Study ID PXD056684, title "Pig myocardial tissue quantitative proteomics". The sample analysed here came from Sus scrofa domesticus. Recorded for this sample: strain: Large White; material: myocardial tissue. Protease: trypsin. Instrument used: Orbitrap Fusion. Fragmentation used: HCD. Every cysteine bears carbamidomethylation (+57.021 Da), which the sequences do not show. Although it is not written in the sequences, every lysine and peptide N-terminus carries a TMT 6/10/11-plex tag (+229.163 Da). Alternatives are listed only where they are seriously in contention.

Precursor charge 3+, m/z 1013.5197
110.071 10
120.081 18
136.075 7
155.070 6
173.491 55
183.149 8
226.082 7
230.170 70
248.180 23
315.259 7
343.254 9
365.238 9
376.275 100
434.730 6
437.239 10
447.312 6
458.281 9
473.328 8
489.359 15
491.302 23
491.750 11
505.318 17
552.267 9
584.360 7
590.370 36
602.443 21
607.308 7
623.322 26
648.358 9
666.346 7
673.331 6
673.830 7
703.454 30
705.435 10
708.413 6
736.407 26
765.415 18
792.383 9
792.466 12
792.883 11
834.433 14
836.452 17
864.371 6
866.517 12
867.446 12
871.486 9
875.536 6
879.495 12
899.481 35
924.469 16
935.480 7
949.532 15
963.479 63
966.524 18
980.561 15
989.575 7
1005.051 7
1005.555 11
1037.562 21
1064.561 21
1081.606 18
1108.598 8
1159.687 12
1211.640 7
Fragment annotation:
imm Y	136.075
cleaved tag	230.170
y(1)	376.275
int EPPL	437.239
y(2)	491.302
int PPLED	552.267
b(4)-64	584.360
y(3)	590.370
b(4)	648.358
y(4)	703.454
b(5)	834.433
y(5)	866.517
b(6)-64	899.481
a(6)	935.480
b(6)	963.479
y(6)	980.561
y(7)	1081.606
Rank 1: AM[Oxidation]LSWEPPLEDGGSEITNYIVDK
ID confidence: 90%
Modified residues: oxidation on M2 | Formula: C130[13C]8H214N28[15N]2O44S | Calculated mass: 3037.5360 Da | Precursor error: +0.4 ppm | Intensity explained: 44% | Neutral mass: 3037.537 Da